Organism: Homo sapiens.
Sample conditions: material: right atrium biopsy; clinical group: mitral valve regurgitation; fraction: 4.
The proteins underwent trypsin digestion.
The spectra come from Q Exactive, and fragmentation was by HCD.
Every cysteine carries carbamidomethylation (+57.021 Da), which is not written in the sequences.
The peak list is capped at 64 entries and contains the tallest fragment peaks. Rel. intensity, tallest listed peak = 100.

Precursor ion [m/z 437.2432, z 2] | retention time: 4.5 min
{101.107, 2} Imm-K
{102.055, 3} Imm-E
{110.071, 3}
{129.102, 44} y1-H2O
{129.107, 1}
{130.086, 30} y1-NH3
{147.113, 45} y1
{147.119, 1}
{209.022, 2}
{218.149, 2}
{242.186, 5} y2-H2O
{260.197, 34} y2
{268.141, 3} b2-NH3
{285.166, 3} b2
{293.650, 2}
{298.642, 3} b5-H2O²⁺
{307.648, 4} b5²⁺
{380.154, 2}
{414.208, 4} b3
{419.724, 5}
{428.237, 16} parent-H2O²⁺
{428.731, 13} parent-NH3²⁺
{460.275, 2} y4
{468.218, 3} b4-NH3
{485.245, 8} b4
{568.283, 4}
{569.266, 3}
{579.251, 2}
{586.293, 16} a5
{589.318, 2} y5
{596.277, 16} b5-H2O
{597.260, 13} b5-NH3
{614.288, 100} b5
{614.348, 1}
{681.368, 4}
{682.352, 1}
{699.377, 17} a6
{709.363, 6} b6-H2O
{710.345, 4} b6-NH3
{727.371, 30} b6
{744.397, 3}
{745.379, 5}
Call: QREAELK
Assignment confidence: firm
Mods: none; Precursor error: +0.3 ppm; Intensity explained: 91%; Protein match: Ankyrin repeat domain-containing protein 1 (ANKRD1, Q15327); Residues: 65-71; Protein's organism: Homo sapiens; Neutral mass: 872.472 Da